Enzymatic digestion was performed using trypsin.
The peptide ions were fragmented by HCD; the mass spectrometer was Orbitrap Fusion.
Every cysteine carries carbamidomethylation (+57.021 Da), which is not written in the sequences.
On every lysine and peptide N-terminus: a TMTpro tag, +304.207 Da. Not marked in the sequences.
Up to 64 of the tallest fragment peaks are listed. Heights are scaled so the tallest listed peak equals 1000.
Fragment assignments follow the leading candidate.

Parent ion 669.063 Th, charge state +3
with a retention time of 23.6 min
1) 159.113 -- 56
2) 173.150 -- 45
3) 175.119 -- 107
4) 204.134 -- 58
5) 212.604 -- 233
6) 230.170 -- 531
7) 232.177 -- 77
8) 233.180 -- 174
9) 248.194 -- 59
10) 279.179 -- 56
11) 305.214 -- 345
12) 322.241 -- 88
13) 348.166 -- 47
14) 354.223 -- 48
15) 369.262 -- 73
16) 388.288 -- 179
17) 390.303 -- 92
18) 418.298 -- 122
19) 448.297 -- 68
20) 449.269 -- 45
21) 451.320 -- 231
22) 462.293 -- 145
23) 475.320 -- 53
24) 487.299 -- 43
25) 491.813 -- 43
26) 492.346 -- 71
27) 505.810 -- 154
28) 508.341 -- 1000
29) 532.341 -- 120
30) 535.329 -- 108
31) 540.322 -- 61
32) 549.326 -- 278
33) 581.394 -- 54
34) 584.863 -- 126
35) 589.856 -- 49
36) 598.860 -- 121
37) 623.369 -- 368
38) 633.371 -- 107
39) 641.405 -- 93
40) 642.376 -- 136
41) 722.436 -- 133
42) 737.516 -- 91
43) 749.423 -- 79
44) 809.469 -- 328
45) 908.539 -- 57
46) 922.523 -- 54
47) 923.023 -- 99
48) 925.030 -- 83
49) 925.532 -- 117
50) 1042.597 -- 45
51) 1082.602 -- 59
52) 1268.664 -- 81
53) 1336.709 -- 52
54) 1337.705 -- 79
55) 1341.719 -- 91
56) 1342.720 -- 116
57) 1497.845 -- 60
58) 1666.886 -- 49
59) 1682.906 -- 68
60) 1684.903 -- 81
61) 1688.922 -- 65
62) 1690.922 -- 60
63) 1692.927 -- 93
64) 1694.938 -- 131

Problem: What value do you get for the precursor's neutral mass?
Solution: Neutral mass: 2004.167 Da; formula: (m/z − 1.00728) × 3.

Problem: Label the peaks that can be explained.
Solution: 451.32 = y1+, 508.34 = y2+, 623.37 = y3+, 722.44 = y4+, 809.47 = y5+, 908.54 = y6+, 1082.60 = y8+, 1268.66 = y10+, 737.52 = b1+, 369.26 = b1++, 462.29 = b3++, 505.81 = b4++, 549.33 = b5++, 598.86 = b6++, 642.38 = b7++, 1497.85 = b9+, 749.42 = b9++, 540.32 = b5-H2O++, 589.86 = b6-H2O++, 633.37 = b7-H2O++, 305.21 = intact tag

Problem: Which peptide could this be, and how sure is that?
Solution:
  KGESSVSVDGK: very strong, 99%

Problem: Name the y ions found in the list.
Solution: y1, y2, y3, y4, y5, y6, y8 and y10.

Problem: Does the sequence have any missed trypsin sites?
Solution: It contains 1, located after K1.

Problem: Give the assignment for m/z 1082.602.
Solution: m/z 1082.602 corresponds to y8+, i.e. the last 8 residues (SSVSVDGK), charge 1+.

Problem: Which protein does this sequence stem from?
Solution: AP-3 complex subunit delta-1 (Ap3d1, F7F0K5), residues 1173 to 1183.